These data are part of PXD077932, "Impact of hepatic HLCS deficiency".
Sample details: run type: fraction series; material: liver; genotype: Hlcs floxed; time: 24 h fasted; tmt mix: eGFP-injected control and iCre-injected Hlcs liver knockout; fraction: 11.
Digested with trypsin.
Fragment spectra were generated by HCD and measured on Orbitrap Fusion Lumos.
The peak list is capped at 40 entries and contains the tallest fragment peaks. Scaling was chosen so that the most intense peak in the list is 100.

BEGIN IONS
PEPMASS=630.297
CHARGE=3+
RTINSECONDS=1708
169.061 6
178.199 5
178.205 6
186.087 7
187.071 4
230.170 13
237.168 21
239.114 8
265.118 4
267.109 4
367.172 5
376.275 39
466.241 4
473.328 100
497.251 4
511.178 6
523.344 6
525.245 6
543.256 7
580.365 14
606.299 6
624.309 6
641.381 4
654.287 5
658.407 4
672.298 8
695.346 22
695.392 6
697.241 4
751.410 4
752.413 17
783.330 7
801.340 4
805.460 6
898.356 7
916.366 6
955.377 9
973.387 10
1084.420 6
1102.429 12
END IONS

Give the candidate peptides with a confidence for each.
EYLHEEDGEEGQPK[+229.1629]
Posterior probability: 99%

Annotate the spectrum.
ion	m/z
y2	473.328
y1	376.275
y2++	237.168
intact tag	230.170
b9	1102.429
b8	973.387
b8-H2O	955.377
int. HE-CO	239.114
b5	672.298
b7-H2O	898.356
b6-H2O	783.330
int. GQ	186.087
b4	543.256
b9-H2O	1084.420
b4-H2O	525.245
int. GE-H2O	169.061
int. HEED	511.178
b7	916.366
b5-H2O	654.287
y4-NH3	641.381
a2	265.118
int. GE	187.071
int. HE	267.109
y4	658.407
b6	801.340